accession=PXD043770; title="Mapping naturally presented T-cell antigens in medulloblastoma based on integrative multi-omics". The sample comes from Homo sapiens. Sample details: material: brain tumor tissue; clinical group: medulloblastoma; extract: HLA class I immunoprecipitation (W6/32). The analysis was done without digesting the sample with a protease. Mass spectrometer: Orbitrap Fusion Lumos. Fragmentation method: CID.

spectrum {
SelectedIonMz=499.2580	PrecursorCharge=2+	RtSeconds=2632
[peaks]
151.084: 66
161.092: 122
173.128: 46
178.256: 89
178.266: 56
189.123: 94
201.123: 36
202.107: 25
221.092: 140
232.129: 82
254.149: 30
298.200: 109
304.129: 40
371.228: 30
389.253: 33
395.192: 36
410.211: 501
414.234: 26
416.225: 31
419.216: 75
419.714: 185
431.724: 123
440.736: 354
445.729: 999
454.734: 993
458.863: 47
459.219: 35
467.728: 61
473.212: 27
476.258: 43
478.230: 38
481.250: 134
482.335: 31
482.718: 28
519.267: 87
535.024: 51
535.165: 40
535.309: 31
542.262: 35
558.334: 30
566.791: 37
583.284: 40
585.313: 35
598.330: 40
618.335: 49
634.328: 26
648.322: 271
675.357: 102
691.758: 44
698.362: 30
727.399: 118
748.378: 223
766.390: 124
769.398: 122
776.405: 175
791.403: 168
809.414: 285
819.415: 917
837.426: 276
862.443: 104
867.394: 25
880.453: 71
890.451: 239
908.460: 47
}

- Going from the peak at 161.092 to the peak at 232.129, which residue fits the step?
  The interval measures 71.037 and matches alanine (A), residue mass 71.037.

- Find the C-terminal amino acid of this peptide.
  Alanine [A].

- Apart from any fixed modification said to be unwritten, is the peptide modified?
  None.

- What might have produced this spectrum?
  {"EVARFYAAA": "99%"}

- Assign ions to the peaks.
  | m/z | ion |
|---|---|
| 161.092 | y2 |
| 232.129 | y3 |
| 395.192 | y4 |
| 542.262 | y5 |
| 698.362 | y6 |
| 769.398 | y7 |
| 766.390 | b6 |
| 837.426 | b7 |
| 419.216 | b7^2+ |
| 908.460 | b8 |
| 454.734 | b8^2+ |
| 585.313 | b5-H2O |
| 748.378 | b6-H2O |
| 819.415 | b7-H2O |
| 410.211 | b7-H2O^2+ |
| 890.451 | b8-H2O |
| 445.729 | b8-H2O^2+ |
| 201.123 | a2 |